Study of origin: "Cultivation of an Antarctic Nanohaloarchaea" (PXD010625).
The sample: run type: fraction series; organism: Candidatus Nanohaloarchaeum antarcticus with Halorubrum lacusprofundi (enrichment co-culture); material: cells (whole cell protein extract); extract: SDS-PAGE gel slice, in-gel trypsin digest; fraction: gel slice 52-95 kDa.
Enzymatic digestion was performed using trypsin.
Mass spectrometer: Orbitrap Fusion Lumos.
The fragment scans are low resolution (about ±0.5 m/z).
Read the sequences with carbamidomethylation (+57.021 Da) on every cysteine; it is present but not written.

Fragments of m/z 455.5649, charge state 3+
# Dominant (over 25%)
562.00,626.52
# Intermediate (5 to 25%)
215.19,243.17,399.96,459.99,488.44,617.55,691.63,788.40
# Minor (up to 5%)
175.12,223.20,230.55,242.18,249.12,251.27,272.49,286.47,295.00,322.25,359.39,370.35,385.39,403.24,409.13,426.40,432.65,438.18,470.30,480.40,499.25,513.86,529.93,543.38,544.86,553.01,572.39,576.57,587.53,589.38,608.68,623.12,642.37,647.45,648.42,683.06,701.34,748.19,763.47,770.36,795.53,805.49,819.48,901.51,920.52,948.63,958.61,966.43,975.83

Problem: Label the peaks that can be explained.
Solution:
mz,ion
215.19,a(2)
243.17,b(2)
403.24,y(6)(2+)
459.99,y(7)(2+)
488.44,y(8)(2+)
562.00,y(9)(2+)
572.39,y(4)-NH3
617.55,y(10)-H2O(2+)
626.52,y(10)(2+)
647.45,b(6)
648.42,b(6) M+1
788.40,y(6)-NH3

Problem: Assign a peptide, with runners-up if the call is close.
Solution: IEFGLSEERER
Confidence: 99%